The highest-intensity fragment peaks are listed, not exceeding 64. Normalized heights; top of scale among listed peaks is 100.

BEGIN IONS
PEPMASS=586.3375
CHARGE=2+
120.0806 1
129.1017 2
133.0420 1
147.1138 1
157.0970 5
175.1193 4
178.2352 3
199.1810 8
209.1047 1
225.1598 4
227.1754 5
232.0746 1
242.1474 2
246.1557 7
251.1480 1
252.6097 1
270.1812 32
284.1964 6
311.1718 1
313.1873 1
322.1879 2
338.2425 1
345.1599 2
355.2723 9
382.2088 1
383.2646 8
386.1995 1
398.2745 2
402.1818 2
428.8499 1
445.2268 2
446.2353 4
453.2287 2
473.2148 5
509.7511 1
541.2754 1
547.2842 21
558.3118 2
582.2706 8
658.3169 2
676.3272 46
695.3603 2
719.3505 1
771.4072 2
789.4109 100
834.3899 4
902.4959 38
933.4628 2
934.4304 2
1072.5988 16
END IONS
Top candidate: VGIILETAEAR (50%); VGLILETAEAR (50%)
These differ only by I and L, which have the same mass.
Precursor neutral mass: 1170.660 Da
Fragment matches, assuming the first: 789.4109 (y7) | 676.3272 (y6) | 902.4959 (y8) | 270.1812 (b3) | 547.2842 (y5) | 1072.5988 (y10) | 355.2723 (a4) | 383.2646 (b4) | 199.1810 (internal II-28) | 246.1557 (y2) | 284.1964 (internal GII) | 157.0970 (b2) | 227.1754 (internal II) | 446.2353 (y4) | 175.1193 (y1) | 771.4072 (y7-18) | 658.3169 (y6-18) | 129.1017 (a2) | 386.1995 (y7-18^2)

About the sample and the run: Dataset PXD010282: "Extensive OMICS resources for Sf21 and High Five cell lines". The study covers Spodoptera frugiperda and Trichoplusia ni. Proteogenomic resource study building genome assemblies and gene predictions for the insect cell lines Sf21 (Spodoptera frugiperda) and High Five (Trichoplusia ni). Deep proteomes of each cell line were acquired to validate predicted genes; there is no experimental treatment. The sample: strain: High Five; material: cells; extract: tryptic peptides, high pH reversed-phase prefractionated; method: MaxQuant Andromeda peak list, HCD FTMS. Proteolysis was carried out with trypsin. Fragments with a clear isotope pattern were recalculated as singly charged ions.